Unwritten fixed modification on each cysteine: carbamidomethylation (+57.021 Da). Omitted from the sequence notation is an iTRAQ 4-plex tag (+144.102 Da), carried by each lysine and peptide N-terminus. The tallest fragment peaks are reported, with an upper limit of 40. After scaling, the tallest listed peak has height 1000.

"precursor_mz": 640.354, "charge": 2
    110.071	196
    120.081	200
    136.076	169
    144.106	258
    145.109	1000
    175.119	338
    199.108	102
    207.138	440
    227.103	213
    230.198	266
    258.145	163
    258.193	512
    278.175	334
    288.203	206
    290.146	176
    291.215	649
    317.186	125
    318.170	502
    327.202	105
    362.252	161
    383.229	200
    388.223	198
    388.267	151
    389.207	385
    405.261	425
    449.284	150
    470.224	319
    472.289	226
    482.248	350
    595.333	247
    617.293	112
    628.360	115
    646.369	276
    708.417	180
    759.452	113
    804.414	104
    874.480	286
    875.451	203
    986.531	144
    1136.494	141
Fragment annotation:
175.119  y1 +R
288.203  y2 +L
875.451  y7
258.193  b1 +L
405.261  b2 +F
230.198  a1
120.081  Imm-F
145.109  tag ion
ID: LFPSCSRLR 0.98
Calculated mass: 1278.6989 Da | Cleavages seen: 4 of 8 | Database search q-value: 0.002 | From protein: F-box DNA helicase 1 (Fbh1, Q8K2I9) | Organism: Mus musculus | Neutral mass: 1278.693 Da | Residues whose order the peaks leave open: P3-R7

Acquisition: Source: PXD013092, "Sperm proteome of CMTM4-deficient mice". Derived from Mus musculus. Sample details: material: sperm; itraq mix: Cmtm4 knockout and wild type. Proteins were subjected to digestion with trypsin. The measurements were made on Q Exactive.